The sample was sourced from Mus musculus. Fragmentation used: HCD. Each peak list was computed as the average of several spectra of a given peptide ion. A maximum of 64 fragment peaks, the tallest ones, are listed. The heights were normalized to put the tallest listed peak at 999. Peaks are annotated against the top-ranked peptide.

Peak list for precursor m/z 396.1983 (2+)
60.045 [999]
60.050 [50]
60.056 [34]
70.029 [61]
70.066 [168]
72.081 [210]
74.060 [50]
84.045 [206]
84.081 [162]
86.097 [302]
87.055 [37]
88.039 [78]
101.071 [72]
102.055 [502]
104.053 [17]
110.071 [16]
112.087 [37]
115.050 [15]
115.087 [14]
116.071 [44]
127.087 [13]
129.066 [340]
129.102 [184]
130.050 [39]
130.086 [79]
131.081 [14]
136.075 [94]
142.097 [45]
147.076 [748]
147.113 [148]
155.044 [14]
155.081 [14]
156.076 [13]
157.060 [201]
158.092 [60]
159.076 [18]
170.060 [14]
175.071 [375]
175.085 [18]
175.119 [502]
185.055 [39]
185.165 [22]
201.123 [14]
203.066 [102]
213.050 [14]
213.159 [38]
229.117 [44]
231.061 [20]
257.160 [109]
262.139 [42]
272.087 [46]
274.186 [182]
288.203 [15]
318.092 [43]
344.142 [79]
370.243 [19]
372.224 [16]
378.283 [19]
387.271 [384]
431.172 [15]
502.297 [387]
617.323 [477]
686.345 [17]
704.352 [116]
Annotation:
60.05  a1+
147.08  a2+
175.12  y1+
617.32  y5+
502.30  y4+
387.27  y3+
175.07  b2+
86.10  imm(L/I)
72.08  imm(V)
157.06  b2-H2O+
274.19  y2+
704.35  y6+
257.16  y2-NH3+
203.07  internal SD
344.14  internal DDL
88.04  imm(D)
158.09  y1-NH3+
272.09  b3-H2O+
229.12  internal DL
318.09  internal SDD
185.06  internal SD-H2O
213.16  internal LV
112.09  imm(R-NH3)
185.17  internal LV-CO
231.06  internal DD
370.24  y3-NH3+
686.35  y6-H2O+
431.17  internal SDDL
201.12  internal DL-CO
Candidate: SSDDLVR
Certainty: almost certain, 99%
Modifications: none
Chemical formula: C31H54N10O14
Theoretical neutral mass: 790.3821 Da
Intensity explained: 69%
Protein match: Coagulation factor X (F10, O88947)
Protein positions: 225-231
Order not fixed by the main ion series: none